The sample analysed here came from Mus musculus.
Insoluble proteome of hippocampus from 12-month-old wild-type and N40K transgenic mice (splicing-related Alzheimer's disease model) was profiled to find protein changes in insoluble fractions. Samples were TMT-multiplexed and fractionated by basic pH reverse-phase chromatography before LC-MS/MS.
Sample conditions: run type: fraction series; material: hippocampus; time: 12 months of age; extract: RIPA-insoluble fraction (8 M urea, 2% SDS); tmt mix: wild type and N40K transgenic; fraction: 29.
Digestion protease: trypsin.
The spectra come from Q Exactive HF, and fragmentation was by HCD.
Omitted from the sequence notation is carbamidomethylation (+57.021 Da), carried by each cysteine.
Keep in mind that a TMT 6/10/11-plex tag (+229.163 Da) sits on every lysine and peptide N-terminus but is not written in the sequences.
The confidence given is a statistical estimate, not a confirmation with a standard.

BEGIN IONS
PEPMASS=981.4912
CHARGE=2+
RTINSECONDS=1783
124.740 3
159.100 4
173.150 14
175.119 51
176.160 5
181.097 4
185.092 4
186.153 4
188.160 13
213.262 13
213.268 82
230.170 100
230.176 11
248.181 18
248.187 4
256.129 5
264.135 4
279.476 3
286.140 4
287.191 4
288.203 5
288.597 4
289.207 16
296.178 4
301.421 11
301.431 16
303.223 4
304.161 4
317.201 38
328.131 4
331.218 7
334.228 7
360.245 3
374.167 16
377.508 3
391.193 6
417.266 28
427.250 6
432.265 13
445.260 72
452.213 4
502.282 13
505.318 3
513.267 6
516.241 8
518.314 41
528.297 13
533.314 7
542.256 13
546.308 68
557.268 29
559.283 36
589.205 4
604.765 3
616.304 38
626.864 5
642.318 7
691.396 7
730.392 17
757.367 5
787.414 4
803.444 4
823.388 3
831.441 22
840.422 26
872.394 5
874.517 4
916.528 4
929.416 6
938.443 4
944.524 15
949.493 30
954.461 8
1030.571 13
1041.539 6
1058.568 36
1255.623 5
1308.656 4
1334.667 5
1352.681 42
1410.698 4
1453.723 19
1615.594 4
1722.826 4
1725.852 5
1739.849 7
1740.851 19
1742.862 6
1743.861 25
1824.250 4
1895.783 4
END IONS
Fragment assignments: 175.119: y1 +R | 304.161: y2 +E | 391.193: y3 +S | 559.283: y5 +PA | 823.388: y15++ | 317.201: b1 +S | 445.260: b2 +Q | 546.308: b3 +T | 730.392: b5 +PS | 831.441: b6 +T | 944.524: b7 +L | 1058.568: b8 +N | 374.167: y3-NH3 | 542.256: y5-NH3 | 642.318: y6-CH4SO | 840.422: y8-CH4SO | 954.461: y9-CH4SO | 557.268: y10-H2O++ | 1255.623: y12-CH4SO | 1352.681: y13-CH4SO | 1453.723: y14-CH4SO | 427.250: b2-H2O | 528.297: b3-H2O | 1041.539: b8-NH3 | 289.207: a1 | 417.266: a2 | 518.314: a3 | 803.444: a6 | 916.528: a7 | 1030.571: a8 | 949.493: prec-CH4SO++ | 185.092: int. PS | 256.129: int. PAS | 286.140: int. TPS | 513.267: int. PSTLN | 230.170: tag ion
Plausible peptides:
1) SQTPSTLNPTM[Oxidation]PASER	likely, 70%
2) SQTPSTLNP[Oxidation]TMPASER	long shot, 25%
Protein's organism: Mus musculus
Measured neutral mass: 1960.968 Da